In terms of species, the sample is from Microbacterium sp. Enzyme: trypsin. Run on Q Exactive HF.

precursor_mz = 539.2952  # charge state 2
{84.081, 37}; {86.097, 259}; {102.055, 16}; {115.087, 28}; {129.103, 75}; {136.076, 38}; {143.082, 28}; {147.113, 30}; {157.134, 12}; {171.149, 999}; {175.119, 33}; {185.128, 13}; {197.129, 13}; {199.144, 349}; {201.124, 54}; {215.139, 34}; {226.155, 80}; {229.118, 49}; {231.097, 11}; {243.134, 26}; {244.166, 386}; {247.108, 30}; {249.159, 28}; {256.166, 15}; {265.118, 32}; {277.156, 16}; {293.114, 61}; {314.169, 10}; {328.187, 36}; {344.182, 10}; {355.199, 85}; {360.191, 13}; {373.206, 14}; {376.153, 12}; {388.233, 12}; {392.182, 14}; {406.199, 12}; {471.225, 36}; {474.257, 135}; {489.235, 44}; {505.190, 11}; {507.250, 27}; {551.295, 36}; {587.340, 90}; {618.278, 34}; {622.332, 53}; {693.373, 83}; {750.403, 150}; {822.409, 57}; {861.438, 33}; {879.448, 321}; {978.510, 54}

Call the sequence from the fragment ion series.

Converting the precursor at m/z 539.2952 (2+) to neutral mass gives 1076.576 Da.

Here is the y series, read from the C-terminus and starting from water plus a proton (19.018):
y1 147.113: +128.095 = K
y2 244.166: +97.053 = P
y3 373.206: +129.040 = E
y4 474.257: +101.051 = T
y5 587.340: +113.083 = L/I
y6 750.403: +163.063 = Y
y7 879.448: +129.045 = E
y8 978.510: +99.062 = V
End of the y ladder to MH+: 99.07 = V

b ladder from the N-terminus, baseline proton = 1.007:
b2 199.144: +198.137 = a gap consistent with V + V
b3 328.187: +129.043 = E

The peptide in the match is VVEYITEPK, at 1076.575 Da by calculation. Caveat: nothing in these steps tells L from I.

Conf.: 99%
Fragment annotation:
mz,ion
84.081,imm(K-NH3)
86.097,imm(L/I)
102.055,imm(E)
129.103,y1-H2O
136.076,imm(Y)
147.113,y1
171.149,a2
197.129,IT-H2O internal
199.144,b2
215.139,IT internal
226.155,y2-H2O
229.118,y4-NH3++
231.097,TE internal
244.166,y2
249.159,YI-CO internal
265.118,EY-CO internal
277.156,YI internal
293.114,EY internal
328.187,b3
344.182,ITE internal
355.199,y3-H2O
373.206,y3
392.182,VEY internal
406.199,EYI internal
474.257,y4
587.340,y5
750.403,y6
861.438,y7-H2O
879.448,y7
978.510,y8